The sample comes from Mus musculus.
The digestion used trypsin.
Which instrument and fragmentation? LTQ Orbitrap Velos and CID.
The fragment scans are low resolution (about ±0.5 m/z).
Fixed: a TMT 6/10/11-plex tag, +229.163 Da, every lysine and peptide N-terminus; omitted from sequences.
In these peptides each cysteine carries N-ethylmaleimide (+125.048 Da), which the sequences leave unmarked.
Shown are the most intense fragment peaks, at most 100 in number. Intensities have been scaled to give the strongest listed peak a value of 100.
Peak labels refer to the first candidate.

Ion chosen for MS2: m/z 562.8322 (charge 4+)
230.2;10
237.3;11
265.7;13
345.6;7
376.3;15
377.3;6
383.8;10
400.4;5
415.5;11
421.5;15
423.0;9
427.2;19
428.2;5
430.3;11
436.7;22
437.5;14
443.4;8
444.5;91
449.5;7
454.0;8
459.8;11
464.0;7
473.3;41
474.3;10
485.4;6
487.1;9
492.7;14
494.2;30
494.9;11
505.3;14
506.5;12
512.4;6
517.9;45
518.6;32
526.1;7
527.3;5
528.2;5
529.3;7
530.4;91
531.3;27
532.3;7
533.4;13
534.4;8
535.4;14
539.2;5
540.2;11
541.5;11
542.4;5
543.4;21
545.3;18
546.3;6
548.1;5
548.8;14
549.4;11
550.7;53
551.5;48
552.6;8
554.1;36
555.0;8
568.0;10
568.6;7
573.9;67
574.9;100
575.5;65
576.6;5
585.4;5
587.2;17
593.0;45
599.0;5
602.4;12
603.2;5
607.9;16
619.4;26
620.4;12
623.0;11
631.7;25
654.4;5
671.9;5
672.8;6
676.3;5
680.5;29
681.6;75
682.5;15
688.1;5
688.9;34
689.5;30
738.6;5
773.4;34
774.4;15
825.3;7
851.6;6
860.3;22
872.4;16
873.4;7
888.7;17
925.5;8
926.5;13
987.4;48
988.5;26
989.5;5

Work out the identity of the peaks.
376.3 y1 +K
473.3 y2 +P
237.3 y2++
530.4 y3 +G
265.7 y3++
444.5 y4++ +K
517.9 y5++ +F
574.9 y6++ +N
631.7 y7++ +L
421.5 y7+++
688.9 y8++ +D
738.6 y9++ +V
430.3 b2 +IS
773.4 b5 +MPD
872.4 b6 +V
987.4 b7 +D
494.2 b7++
550.7 b8++ +L
607.9 b9++ +N
681.6 b10++ +F
860.3 b11++ +K
888.7 b12++ +G
512.4 y3-H2O
543.4 b3-H2O
533.4 a3
474.3 y2 13C
531.3 y3 13C
774.4 b5 13C
873.4 b6 13C
988.5 b7 13C

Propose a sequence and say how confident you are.
ISMPDVDLNFKGPK
Confidence: 99%

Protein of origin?
AHNAK nucleoprotein (Ahnak, E9Q616), residues 1893 to 1906.

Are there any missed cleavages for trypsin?
The peptide has 1, after K11.

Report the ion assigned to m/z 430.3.
m/z 430.3, ion b2, the first 2 residues (IS), charge 1+.